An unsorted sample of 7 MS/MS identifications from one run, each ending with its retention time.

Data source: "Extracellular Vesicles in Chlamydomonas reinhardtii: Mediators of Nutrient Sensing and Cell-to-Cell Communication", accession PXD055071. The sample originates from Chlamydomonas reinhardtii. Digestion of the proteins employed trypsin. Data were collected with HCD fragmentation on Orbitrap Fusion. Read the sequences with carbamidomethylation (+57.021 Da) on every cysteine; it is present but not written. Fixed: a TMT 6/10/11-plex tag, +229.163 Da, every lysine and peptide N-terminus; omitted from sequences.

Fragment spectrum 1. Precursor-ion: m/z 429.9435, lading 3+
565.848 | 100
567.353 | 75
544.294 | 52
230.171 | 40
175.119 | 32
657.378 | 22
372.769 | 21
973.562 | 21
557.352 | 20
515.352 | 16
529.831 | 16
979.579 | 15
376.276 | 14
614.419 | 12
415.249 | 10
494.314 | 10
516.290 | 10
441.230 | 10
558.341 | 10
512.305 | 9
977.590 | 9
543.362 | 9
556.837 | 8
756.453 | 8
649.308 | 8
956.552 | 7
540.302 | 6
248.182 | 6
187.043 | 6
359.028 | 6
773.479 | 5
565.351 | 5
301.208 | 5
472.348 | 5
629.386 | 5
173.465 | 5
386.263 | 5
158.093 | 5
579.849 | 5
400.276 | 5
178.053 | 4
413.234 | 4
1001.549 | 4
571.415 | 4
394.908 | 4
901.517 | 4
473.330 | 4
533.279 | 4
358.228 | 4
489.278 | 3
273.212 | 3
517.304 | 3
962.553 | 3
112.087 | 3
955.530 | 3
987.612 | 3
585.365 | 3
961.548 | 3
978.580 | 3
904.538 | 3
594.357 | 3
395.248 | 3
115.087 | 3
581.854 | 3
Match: AGGEIVKR (confident, 99%)
Peak annotations:
565.848 | 100 <?>
567.353 | 75 <?>
544.294 | 52 <b4>
230.171 | 40 <tag ion>
175.119 | 32 <y1>
657.378 | 22 <b5>
372.769 | 21 <y4++>
973.562 | 21 <?>
557.352 | 20 <b7++>
515.352 | 16 <y2-NH3>
529.831 | 16 <?>
979.579 | 15 <?>
376.276 | 14 <?>
614.419 | 12 <y3-NH3>
415.249 | 10 <b3>
494.314 | 10 <y7++>
516.290 | 10 <?>
441.230 | 10 <?>
558.341 | 10 <?>
512.305 | 9 <?>
977.590 | 9 <?>
543.362 | 9 <?>
556.837 | 8 <?>
756.453 | 8 <b6>
649.308 | 8 <?>
956.552 | 7 <?>
540.302 | 6 <?>
248.182 | 6 <?>
187.043 | 6 <?>
359.028 | 6 <?>
773.479 | 5 <?>
565.351 | 5 <?>
301.208 | 5 <b1>
472.348 | 5 <?>
629.386 | 5 <a5>
173.465 | 5 <?>
386.263 | 5 <?>
158.093 | 5 <y1-NH3>
579.849 | 5 <?>
400.276 | 5 <?>
178.053 | 4 <?>
413.234 | 4 <?>
1001.549 | 4 <?>
571.415 | 4 <?>
394.908 | 4 <?>
901.517 | 4 <?>
473.330 | 4 <?>
533.279 | 4 <?>
358.228 | 4 <b2>
489.278 | 3 <?>
273.212 | 3 <a1>
517.304 | 3 <?>
962.553 | 3 <?>
112.087 | 3 <R-NH3 immonium>
955.530 | 3 <?>
987.612 | 3 <y7>
585.365 | 3 <?>
961.548 | 3 <?>
978.580 | 3 <?>
904.538 | 3 <?>
594.357 | 3 <?>
395.248 | 3 <?>
115.087 | 3 <?>
581.854 | 3 <?>
RT: 9.6 min

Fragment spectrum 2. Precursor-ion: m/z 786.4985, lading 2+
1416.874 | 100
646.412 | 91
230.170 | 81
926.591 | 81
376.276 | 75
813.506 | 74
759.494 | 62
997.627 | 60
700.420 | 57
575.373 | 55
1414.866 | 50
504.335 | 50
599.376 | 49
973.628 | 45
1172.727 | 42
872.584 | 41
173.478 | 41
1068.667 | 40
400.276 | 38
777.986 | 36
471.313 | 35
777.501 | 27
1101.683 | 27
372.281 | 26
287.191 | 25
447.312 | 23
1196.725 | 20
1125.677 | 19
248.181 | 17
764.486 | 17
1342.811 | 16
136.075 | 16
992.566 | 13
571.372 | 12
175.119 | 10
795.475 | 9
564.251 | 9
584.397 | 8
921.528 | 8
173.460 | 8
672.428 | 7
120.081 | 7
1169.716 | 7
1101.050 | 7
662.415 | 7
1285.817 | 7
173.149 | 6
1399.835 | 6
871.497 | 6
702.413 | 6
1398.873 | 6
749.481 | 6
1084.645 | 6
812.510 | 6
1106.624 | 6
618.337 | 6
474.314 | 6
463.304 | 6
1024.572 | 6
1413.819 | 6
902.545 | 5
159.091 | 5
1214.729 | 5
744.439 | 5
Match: GIAQTLIAAGAK (confident, 99%)
Peak annotations:
1416.874 | 100 <?>
646.412 | 91 <y5>
230.170 | 81 <tag ion>
926.591 | 81 <b7>
376.276 | 75 <y1>
813.506 | 74 <b6>
759.494 | 62 <y6>
997.627 | 60 <b8>
700.420 | 57 <b5>
575.373 | 55 <y4>
1414.866 | 50 <?>
504.335 | 50 <y3>
599.376 | 49 <b4>
973.628 | 45 <y8>
1172.727 | 42 <y10>
872.584 | 41 <y7>
173.478 | 41 <?>
1068.667 | 40 <b9>
400.276 | 38 <b2>
777.986 | 36 <precursor-NH3++>
471.313 | 35 <b3>
777.501 | 27 <precursor-H2O++>
1101.683 | 27 <y9>
372.281 | 26 <a2>
287.191 | 25 <b1>
447.312 | 23 <y2>
1196.725 | 20 <b11>
1125.677 | 19 <b10>
248.181 | 17 <?>
764.486 | 17 <?>
1342.811 | 16 <?>
136.075 | 16 <?>
992.566 | 13 <?>
571.372 | 12 <?>
175.119 | 10 <?>
795.475 | 9 <?>
564.251 | 9 <?>
584.397 | 8 <?>
921.528 | 8 <?>
173.460 | 8 <?>
672.428 | 7 <a5>
120.081 | 7 <?>
1169.716 | 7 <?>
1101.050 | 7 <?>
662.415 | 7 <?>
1285.817 | 7 <y11>
173.149 | 6 <?>
1399.835 | 6 <?>
871.497 | 6 <?>
702.413 | 6 <?>
1398.873 | 6 <?>
749.481 | 6 <?>
1084.645 | 6 <y9-NH3>
812.510 | 6 <?>
1106.624 | 6 <?>
618.337 | 6 <?>
474.314 | 6 <?>
463.304 | 6 <?>
1024.572 | 6 <?>
1413.819 | 6 <?>
902.545 | 5 <?>
159.091 | 5 <?>
1214.729 | 5 <?>
744.439 | 5 <?>
RT: 27.8 min

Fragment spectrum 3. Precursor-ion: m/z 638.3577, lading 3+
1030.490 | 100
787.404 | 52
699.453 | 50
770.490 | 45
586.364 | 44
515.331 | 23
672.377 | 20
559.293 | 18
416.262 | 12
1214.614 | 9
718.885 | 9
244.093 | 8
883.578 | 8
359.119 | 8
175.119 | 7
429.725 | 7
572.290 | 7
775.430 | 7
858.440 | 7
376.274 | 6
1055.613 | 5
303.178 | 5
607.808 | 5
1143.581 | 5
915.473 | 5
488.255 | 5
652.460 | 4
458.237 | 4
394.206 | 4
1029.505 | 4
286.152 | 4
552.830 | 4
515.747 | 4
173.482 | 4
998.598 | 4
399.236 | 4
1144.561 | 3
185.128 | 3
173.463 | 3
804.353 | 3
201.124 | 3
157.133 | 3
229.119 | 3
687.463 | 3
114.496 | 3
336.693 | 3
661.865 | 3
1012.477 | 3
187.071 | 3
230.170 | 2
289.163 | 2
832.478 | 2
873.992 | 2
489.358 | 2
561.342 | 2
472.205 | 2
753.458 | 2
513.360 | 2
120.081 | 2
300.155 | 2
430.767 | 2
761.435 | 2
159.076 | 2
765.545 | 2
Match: EEALDAGDLALAVLQR (confident, 99%)
Peak annotations:
1030.490 | 100 <b8>
787.404 | 52 <b5>
699.453 | 50 <y6>
770.490 | 45 <y7>
586.364 | 44 <y5>
515.331 | 23 <y4>
672.377 | 20 <b4>
559.293 | 18 <b3>
416.262 | 12 <y3>
1214.614 | 9 <b10>
718.885 | 9 <?>
244.093 | 8 <internal-DAG>
883.578 | 8 <y8>
359.119 | 8 <internal-DAGD>
175.119 | 7 <y1>
429.725 | 7 <?>
572.290 | 7 <?>
775.430 | 7 <?>
858.440 | 7 <b6>
376.274 | 6 <?>
1055.613 | 5 <y10>
303.178 | 5 <y2>
607.808 | 5 <?>
1143.581 | 5 <b9>
915.473 | 5 <b7>
488.255 | 5 <b2>
652.460 | 4 <?>
458.237 | 4 <?>
394.206 | 4 <?>
1029.505 | 4 <?>
286.152 | 4 <y2-NH3>
552.830 | 4 <?>
515.747 | 4 <?>
173.482 | 4 <?>
998.598 | 4 <y9>
399.236 | 4 <y3-NH3>
1144.561 | 3 <?>
185.128 | 3 <internal-AL>
173.463 | 3 <?>
804.353 | 3 <?>
201.124 | 3 <internal-LD-CO>
157.133 | 3 <internal-AL-CO>
229.119 | 3 <internal-LD>
687.463 | 3 <?>
114.496 | 3 <?>
336.693 | 3 <?>
661.865 | 3 <?>
1012.477 | 3 <b8-H2O>
187.071 | 3 <internal-DA>
230.170 | 2 <tag ion>
289.163 | 2 <?>
832.478 | 2 <?>
873.992 | 2 <?>
489.358 | 2 <?>
561.342 | 2 <?>
472.205 | 2 <?>
753.458 | 2 <y7-NH3>
513.360 | 2 <?>
120.081 | 2 <?>
300.155 | 2 <internal-ALD>
430.767 | 2 <?>
761.435 | 2 <?>
159.076 | 2 <internal-DA-CO>
765.545 | 2 <?>
RT: 34.8 min

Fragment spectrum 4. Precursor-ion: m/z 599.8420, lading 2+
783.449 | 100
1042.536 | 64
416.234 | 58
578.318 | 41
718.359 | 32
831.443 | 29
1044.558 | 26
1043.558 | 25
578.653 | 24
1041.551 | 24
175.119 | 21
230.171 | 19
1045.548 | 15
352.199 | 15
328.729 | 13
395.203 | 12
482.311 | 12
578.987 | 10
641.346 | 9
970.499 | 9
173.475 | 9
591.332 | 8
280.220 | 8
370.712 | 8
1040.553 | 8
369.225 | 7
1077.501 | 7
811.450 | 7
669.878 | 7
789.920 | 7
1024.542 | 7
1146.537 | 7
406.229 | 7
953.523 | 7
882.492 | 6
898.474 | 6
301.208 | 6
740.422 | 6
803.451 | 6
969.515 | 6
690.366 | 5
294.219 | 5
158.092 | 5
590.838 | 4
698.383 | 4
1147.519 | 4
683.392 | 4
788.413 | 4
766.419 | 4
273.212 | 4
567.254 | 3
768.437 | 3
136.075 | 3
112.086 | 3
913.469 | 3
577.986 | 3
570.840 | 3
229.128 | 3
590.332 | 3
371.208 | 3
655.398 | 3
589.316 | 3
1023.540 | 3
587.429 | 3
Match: ADPQVAAAAR (confident, 99%)
Peak annotations:
783.449 | 100 <y8>
1042.536 | 64 <?>
416.234 | 58 <b2>
578.318 | 41 <?>
718.359 | 32 <?>
831.443 | 29 <?>
1044.558 | 26 <?>
1043.558 | 25 <?>
578.653 | 24 <?>
1041.551 | 24 <?>
175.119 | 21 <y1>
230.171 | 19 <tag ion>
1045.548 | 15 <?>
352.199 | 15 <?>
328.729 | 13 <?>
395.203 | 12 <?>
482.311 | 12 <?>
578.987 | 10 <?>
641.346 | 9 <b4>
970.499 | 9 <?>
173.475 | 9 <?>
591.332 | 8 <precursor-NH3++>
280.220 | 8 <?>
370.712 | 8 <?>
1040.553 | 8 <?>
369.225 | 7 <?>
1077.501 | 7 <?>
811.450 | 7 <b6>
669.878 | 7 <?>
789.920 | 7 <?>
1024.542 | 7 <?>
1146.537 | 7 <?>
406.229 | 7 <?>
953.523 | 7 <b8>
882.492 | 6 <b7>
898.474 | 6 <y9>
301.208 | 6 <b1>
740.422 | 6 <b5>
803.451 | 6 <?>
969.515 | 6 <?>
690.366 | 5 <?>
294.219 | 5 <?>
158.092 | 5 <y1-NH3>
590.838 | 4 <precursor-H2O++>
698.383 | 4 <?>
1147.519 | 4 <?>
683.392 | 4 <?>
788.413 | 4 <?>
766.419 | 4 <y8-NH3>
273.212 | 4 <a1>
567.254 | 3 <?>
768.437 | 3 <?>
136.075 | 3 <?>
112.086 | 3 <R-NH3 immonium>
913.469 | 3 <?>
577.986 | 3 <?>
570.840 | 3 <?>
229.128 | 3 <y2-NH3>
590.332 | 3 <?>
371.208 | 3 <y4-NH3>
655.398 | 3 <?>
589.316 | 3 <?>
1023.540 | 3 <?>
587.429 | 3 <?>
RT: 9.3 min

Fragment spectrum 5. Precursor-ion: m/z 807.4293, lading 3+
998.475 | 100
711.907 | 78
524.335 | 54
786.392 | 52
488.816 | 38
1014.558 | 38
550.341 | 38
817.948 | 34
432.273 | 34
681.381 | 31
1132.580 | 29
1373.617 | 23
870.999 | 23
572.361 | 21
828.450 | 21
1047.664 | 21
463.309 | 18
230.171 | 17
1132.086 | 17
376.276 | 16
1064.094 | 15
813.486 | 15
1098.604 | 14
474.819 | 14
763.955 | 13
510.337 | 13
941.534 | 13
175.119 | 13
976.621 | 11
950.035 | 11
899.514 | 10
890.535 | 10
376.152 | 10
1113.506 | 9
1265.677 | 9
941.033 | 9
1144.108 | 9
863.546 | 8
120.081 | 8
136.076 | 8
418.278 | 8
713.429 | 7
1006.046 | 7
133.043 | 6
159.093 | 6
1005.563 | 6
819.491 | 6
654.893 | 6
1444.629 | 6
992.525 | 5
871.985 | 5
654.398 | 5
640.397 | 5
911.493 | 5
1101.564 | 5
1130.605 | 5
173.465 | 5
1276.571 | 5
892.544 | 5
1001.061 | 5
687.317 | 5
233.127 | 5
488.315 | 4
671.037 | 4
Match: FKELAPYDPDWYYVR (confident, 99%)
Peak annotations:
998.475 | 100 <y7>
711.907 | 78 <b8++>
524.335 | 54 <b5++>
786.392 | 52 <y5>
488.816 | 38 <b4++>
1014.558 | 38 <?>
550.341 | 38 <?>
817.948 | 34 <b10++>
432.273 | 34 <b3++>
681.381 | 31 <?>
1132.580 | 29 <?>
1373.617 | 23 <y10>
870.999 | 23 <?>
572.361 | 21 <?>
828.450 | 21 <?>
1047.664 | 21 <b5>
463.309 | 18 <?>
230.171 | 17 <tag ion>
1132.086 | 17 <?>
376.276 | 16 <?>
1064.094 | 15 <?>
813.486 | 15 <?>
1098.604 | 14 <?>
474.819 | 14 <?>
763.955 | 13 <?>
510.337 | 13 <?>
941.534 | 13 <?>
175.119 | 13 <y1>
976.621 | 11 <b4>
950.035 | 11 <?>
899.514 | 10 <?>
890.535 | 10 <?>
376.152 | 10 <internal-PYD>
1113.506 | 9 <y8>
1265.677 | 9 <?>
941.033 | 9 <?>
1144.108 | 9 <?>
863.546 | 8 <b3>
120.081 | 8 <F immonium>
136.076 | 8 <Y immonium>
418.278 | 8 <?>
713.429 | 7 <?>
1006.046 | 7 <?>
133.043 | 6 <?>
159.093 | 6 <W immonium>
1005.563 | 6 <?>
819.491 | 6 <?>
654.893 | 6 <b7++ isotope>
1444.629 | 6 <?>
992.525 | 5 <b12++>
871.985 | 5 <?>
654.398 | 5 <b7++>
640.397 | 5 <?>
911.493 | 5 <?>
1101.564 | 5 <?>
1130.605 | 5 <?>
173.465 | 5 <?>
1276.571 | 5 <y9>
892.544 | 5 <?>
1001.061 | 5 <?>
687.317 | 5 <y10++>
233.127 | 5 <?>
488.315 | 4 <?>
671.037 | 4 <?>
RT: 31.8 min

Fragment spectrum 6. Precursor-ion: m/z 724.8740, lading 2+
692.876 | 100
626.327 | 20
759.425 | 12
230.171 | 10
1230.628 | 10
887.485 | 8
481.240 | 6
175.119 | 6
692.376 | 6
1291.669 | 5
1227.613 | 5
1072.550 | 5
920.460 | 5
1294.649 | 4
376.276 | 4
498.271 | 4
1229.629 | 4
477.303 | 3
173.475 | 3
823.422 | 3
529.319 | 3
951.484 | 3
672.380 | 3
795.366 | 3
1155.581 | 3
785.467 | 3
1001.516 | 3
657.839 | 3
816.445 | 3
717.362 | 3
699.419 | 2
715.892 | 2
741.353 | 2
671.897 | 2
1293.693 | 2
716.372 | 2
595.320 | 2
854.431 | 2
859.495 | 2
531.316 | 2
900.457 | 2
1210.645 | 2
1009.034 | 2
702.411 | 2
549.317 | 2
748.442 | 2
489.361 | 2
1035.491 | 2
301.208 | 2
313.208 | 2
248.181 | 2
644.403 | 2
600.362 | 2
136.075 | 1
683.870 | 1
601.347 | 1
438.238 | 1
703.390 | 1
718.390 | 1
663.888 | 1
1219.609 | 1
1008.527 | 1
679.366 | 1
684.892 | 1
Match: M(ox)AFLDGAPPER (confident, 99%)
Peak annotations:
692.876 | 100 <precursor-CH4SO++>
626.327 | 20 <y6>
759.425 | 12 <b5-CH4SO>
230.171 | 10 <tag ion>
1230.628 | 10 <?>
887.485 | 8 <b7-CH4SO>
481.240 | 6 <y4-NH3>
175.119 | 6 <y1>
692.376 | 6 <?>
1291.669 | 5 <?>
1227.613 | 5 <?>
1072.550 | 5 <y10>
920.460 | 5 <?>
1294.649 | 4 <?>
376.276 | 4 <?>
498.271 | 4 <y4>
1229.629 | 4 <?>
477.303 | 3 <?>
173.475 | 3 <?>
823.422 | 3 <b5>
529.319 | 3 <?>
951.484 | 3 <b7>
672.380 | 3 <?>
795.366 | 3 <?>
1155.581 | 3 <?>
785.467 | 3 <?>
1001.516 | 3 <y9>
657.839 | 3 <?>
816.445 | 3 <b6-CH4SO>
717.362 | 3 <?>
699.419 | 2 <?>
715.892 | 2 <?>
741.353 | 2 <y7>
671.897 | 2 <?>
1293.693 | 2 <?>
716.372 | 2 <precursor-NH3++>
595.320 | 2 <b3>
854.431 | 2 <y8>
859.495 | 2 <?>
531.316 | 2 <b3-CH4SO>
900.457 | 2 <?>
1210.645 | 2 <?>
1009.034 | 2 <?>
702.411 | 2 <?>
549.317 | 2 <?>
748.442 | 2 <?>
489.361 | 2 <?>
1035.491 | 2 <?>
301.208 | 2 <?>
313.208 | 2 <?>
248.181 | 2 <?>
644.403 | 2 <b4-CH4SO>
600.362 | 2 <?>
136.075 | 1 <?>
683.870 | 1 <?>
601.347 | 1 <?>
438.238 | 1 <?>
703.390 | 1 <?>
718.390 | 1 <?>
663.888 | 1 <?>
1219.609 | 1 <?>
1008.527 | 1 <?>
679.366 | 1 <?>
684.892 | 1 <?>
RT: 17.7 min

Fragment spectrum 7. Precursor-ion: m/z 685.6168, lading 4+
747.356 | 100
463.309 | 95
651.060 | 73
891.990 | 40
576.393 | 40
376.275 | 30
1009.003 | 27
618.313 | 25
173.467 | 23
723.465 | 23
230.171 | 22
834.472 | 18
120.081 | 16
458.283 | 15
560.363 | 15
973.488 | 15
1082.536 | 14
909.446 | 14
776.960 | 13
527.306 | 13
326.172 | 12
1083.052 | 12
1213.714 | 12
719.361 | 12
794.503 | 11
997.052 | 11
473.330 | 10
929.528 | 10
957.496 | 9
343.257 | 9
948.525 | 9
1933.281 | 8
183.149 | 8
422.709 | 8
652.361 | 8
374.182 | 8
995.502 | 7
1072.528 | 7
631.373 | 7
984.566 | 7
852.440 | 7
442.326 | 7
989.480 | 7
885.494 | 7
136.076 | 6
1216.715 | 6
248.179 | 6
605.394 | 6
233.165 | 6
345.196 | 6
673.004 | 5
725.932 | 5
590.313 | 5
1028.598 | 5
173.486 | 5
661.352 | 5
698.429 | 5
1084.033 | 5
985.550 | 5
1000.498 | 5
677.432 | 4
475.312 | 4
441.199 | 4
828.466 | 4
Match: DICEPLDDGTKDQAFISK (confident, 99%)
Peak annotations:
747.356 | 100 <b4>
463.309 | 95 <y2>
651.060 | 73 <?>
891.990 | 40 <y12++>
576.393 | 40 <y3>
376.275 | 30 <y1>
1009.003 | 27 <b14++>
618.313 | 25 <b3>
173.467 | 23 <?>
723.465 | 23 <y4>
230.171 | 22 <tag ion>
834.472 | 18 <y11++>
120.081 | 16 <F immonium>
458.283 | 15 <b2>
560.363 | 15 <?>
973.488 | 15 <b13++>
1082.536 | 14 <b15++>
909.446 | 14 <b12++>
776.960 | 13 <y10++>
527.306 | 13 <?>
326.172 | 12 <internal-PLD>
1083.052 | 12 <?>
1213.714 | 12 <?>
719.361 | 12 <a4>
794.503 | 11 <y5>
997.052 | 11 <y14++>
473.330 | 10 <?>
929.528 | 10 <?>
957.496 | 9 <b6>
343.257 | 9 <?>
948.525 | 9 <y13++>
1933.281 | 8 <?>
183.149 | 8 <?>
422.709 | 8 <?>
652.361 | 8 <?>
374.182 | 8 <?>
995.502 | 7 <?>
1072.528 | 7 <b7>
631.373 | 7 <?>
984.566 | 7 <?>
852.440 | 7 <?>
442.326 | 7 <?>
989.480 | 7 <?>
885.494 | 7 <?>
136.076 | 6 <?>
1216.715 | 6 <?>
248.179 | 6 <?>
605.394 | 6 <?>
233.165 | 6 <?>
345.196 | 6 <b1>
673.004 | 5 <?>
725.932 | 5 <?>
590.313 | 5 <a3>
1028.598 | 5 <?>
173.486 | 5 <?>
661.352 | 5 <?>
698.429 | 5 <?>
1084.033 | 5 <?>
985.550 | 5 <?>
1000.498 | 5 <b14-NH3++>
677.432 | 4 <?>
475.312 | 4 <?>
441.199 | 4 <internal-PLDD>
828.466 | 4 <?>
RT: 25.1 min